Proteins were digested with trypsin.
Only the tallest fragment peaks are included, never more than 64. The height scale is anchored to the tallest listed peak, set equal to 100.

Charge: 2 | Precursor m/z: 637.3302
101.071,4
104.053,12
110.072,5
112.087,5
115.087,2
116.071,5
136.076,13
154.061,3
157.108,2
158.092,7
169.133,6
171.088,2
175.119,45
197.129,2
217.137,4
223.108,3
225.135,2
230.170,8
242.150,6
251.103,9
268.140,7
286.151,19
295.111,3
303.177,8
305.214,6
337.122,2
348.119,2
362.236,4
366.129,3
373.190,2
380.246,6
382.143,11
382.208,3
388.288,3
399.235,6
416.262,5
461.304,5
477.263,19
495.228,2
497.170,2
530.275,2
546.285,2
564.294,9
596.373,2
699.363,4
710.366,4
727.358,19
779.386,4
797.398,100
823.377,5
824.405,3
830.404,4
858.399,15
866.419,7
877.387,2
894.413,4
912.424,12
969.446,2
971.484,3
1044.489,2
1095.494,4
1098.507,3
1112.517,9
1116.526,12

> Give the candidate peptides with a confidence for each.
(tmtpro)-GN(deam)SYMIQR (prob. 0.99)

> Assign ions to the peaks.
- 101.07: Q immonium
- 104.05: M immonium
- 112.09: R-NH3 immonium
- 136.08: Y immonium
- 157.11: y1-H2O
- 158.09: y1-NH3
- 175.12: y1
- 223.11: int(SY-CO)
- 242.15: int(IQ)
- 251.10: int(SY)
- 286.15: y2-NH3
- 295.11: int(YM)
- 303.18: y2
- 305.21: cleaved tag
- 348.12: int(N(deam)SY-H2O)
- 362.24: b1
- 366.13: int(N(deam)SY)
- 373.19: int(MIQ)
- 382.14: int(SYM)
- 399.24: y3-NH3
- 416.26: y3
- 477.26: b2
- 495.23: int(SYMI)
- 497.17: int(N(deam)SYM)
- 530.28: y4-NH3
- 546.29: b3-H2O
- 564.29: b3
- 699.36: a4
- 710.37: y5
- 727.36: b4
- 779.39: y6-H2O
- 797.40: y6
- 830.40: a5
- 858.40: b5
- 894.41: y7-H2O
- 912.42: y7
- 971.48: b6

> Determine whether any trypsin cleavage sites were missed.
No, none.

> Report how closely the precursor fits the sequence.
Calc. m/z 637.3301, error +0.1 ppm.

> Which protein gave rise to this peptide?
Integrin alpha-3 (ITGA3, P26006), residues 222 to 229.

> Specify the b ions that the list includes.
b1, b2, b3, b4, b5 and b6.